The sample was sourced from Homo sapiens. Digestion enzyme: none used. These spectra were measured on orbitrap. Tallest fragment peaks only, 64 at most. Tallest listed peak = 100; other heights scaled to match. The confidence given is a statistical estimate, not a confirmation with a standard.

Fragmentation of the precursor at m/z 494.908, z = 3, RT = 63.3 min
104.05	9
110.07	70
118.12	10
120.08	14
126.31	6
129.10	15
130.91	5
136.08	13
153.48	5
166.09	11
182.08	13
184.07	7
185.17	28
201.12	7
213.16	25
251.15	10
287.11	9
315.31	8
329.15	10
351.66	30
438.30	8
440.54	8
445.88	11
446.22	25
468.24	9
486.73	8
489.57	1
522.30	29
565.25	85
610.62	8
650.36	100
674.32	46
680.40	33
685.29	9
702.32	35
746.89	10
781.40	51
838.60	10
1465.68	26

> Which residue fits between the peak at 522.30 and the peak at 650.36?
The spacing of 128.06 matches glutamine (Q), whose residue mass is 128.06.

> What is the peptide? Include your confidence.
RYMNHMQSLRF
Confidence: 99%

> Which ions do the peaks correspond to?
166.09 → y1
522.30 → y4
650.36 → y5
781.40 → y6
565.25 → b4
702.32 → b5
351.66 → b5++
685.29 → b5-NH3
674.32 → a5
201.12 → internal SL
104.05 → imm(M)
110.07 → imm(H)
120.08 → imm(F)
136.08 → imm(Y)

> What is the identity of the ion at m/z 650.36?
m/z 650.36 = y5; the last 5 residues (QSLRF), charge 1+.

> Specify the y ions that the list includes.
y1, y4, y5 and y6.

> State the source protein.
E3 ubiquitin-protein ligase ARIH1 (ARIH1, Q9Y4X5), residues 420 to 430.

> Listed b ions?
b4 and b5.